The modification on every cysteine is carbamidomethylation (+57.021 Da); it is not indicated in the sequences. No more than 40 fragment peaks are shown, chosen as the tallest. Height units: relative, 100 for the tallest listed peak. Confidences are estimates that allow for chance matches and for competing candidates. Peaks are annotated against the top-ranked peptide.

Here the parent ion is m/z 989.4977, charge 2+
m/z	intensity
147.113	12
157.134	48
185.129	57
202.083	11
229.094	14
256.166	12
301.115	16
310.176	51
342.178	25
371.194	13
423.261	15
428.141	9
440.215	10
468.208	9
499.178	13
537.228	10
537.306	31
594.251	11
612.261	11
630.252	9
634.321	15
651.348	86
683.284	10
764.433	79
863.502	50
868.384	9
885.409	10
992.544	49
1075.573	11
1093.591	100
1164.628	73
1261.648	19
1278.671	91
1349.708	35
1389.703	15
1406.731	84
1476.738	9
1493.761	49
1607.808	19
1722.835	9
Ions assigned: 147.113: y1, 310.176: y2, 423.261: y3, 537.306: y4, 651.348: y5, 764.433: y6, 863.502: y7, 992.544: y8, 1093.591: y9, 1164.628: y10, 1278.671: y11, 1349.708: y12, 1406.731: y13, 1493.761: y14, 1607.808: y15, 1722.835: y16, 185.129: b2, 256.166: b3, 371.194: b4, 885.409: b10, 634.321: y5-NH3, 1075.573: y9-H2O, 1261.648: y11-NH3, 1389.703: y13-NH3, 1476.738: y14-NH3, 468.208: b5-NH3, 612.261: b7-NH3, 868.384: b10-NH3, 157.134: a2, 202.083: internal NS, 229.094: internal NN, 301.115: internal ADN, 342.178: internal INN
Peptide candidates: {"ALADNSGANATEVINNIYK": "near certain"}
PTMs: none
Molecular formula: C84H136N24O31
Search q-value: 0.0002
Organism: Trichoplusia ni

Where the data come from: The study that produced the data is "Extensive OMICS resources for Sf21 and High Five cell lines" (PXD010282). The study's record names Spodoptera frugiperda and Trichoplusia ni. Sample conditions: strain: High Five; material: cells; extract: tryptic peptides, high pH reversed-phase prefractionated; method: MaxQuant Andromeda peak list, HCD FTMS. Digestion of the proteins employed trypsin. The software merged each recognised isotope cluster into one peak at charge 1.